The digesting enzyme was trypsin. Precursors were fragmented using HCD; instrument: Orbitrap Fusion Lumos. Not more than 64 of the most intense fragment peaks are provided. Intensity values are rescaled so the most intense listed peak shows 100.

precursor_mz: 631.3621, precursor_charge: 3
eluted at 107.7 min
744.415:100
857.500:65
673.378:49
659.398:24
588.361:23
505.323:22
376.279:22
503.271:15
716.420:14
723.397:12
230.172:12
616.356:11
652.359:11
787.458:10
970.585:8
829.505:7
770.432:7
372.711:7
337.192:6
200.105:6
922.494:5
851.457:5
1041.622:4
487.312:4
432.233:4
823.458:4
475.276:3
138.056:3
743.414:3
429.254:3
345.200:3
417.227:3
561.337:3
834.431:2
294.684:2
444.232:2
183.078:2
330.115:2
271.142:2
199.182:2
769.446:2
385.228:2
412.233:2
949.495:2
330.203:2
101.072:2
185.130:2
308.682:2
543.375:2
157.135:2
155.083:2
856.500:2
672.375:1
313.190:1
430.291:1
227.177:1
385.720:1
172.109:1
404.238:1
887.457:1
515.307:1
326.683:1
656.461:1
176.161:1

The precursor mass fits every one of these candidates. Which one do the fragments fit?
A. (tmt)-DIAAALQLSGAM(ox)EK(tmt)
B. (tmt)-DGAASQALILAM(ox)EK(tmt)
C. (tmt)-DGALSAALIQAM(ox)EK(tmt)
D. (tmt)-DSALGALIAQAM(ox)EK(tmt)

The answer is D. Ion types: b and y; matched: 6 for A, 7 for B, 10 for C and 16 for D.

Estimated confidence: 0.99
Fragment matches:
Q immonium	101.072
int AL-CO	157.135
int AQ-CO	172.109
int AL	185.130
int LI-CO	199.182
int AQ	200.105
int LI	227.177
tag ion	230.172
int AQA	271.142
y3-CH4SO 2+	294.684
int IAQ	313.190
y3 2+	326.683
b1	345.200
y1	376.279
a2	404.238
y5-H2O 2+	417.227
b2	432.233
a3	475.276
y2-H2O	487.312
b3	503.271
y2	505.323
a4	588.361
b4	616.356
y3	652.359
y4-CH4SO	659.398
b5	673.378
a6	716.420
y4	723.397
b6	744.415
y5-CH4SO	787.458
a7	829.505
y5-NH3	834.431
y5	851.457
b7	857.500
y6	922.494
b8	970.585
b9	1041.622